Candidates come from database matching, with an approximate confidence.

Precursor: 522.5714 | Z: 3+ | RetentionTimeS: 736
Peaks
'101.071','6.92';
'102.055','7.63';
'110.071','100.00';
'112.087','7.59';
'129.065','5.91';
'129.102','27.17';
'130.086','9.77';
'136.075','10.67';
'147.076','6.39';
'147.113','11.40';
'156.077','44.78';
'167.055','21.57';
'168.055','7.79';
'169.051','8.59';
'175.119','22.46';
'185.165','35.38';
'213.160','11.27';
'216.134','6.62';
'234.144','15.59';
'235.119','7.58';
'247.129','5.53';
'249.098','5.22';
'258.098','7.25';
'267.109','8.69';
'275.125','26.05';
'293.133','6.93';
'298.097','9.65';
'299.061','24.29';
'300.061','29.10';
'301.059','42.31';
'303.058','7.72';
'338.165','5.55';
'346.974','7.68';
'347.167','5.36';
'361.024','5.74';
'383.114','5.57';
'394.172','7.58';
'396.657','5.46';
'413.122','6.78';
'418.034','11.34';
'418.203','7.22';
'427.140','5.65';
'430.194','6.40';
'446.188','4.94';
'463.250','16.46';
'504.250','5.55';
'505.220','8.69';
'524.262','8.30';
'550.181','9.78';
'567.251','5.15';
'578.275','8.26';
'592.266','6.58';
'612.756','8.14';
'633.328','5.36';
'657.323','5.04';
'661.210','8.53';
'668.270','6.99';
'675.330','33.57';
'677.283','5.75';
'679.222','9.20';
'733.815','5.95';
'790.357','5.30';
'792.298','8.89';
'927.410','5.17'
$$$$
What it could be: {"VLEHC[+57.0215]HDPDTQSK": 0.99}
PTMs: carbamidomethylation on C5; Monoisotopic mass: 1564.6940 Da; Error: -1.0 ppm; Intensity explained: 45%; Observed mass: 1564.692 Da
Marked peaks: 110.071 is immonium H, 185.165 is a2, 675.330 is y6, 129.102 is y1-H2O, 463.250 is y4, 234.144 is y2, 147.113 is y1, 213.160 is b2, 550.181 is HC[+57.0215]HD internal, 130.086 is y1-NH3, 578.275 is y5, 612.756 is y10 2+, 102.055 is immonium E, 668.270 is y11-H2O 2+, 101.071 is immonium Q, 413.122 is C[+57.0215]HD internal, 216.134 is y2-H2O, 733.815 is y12 2+, 677.283 is y11 2+, 427.140 is EHC[+57.0215] internal, 338.165 is y6 2+, 790.357 is y7, 927.410 is y8, 657.323 is y6-H2O, 446.188 is b7 2+

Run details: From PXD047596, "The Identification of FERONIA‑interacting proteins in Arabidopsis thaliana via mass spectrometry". The sample was obtained from Arabidopsis thaliana. Proteins were cut into peptides with trypsin. Data were collected with HCD fragmentation on Q Exactive HF-X.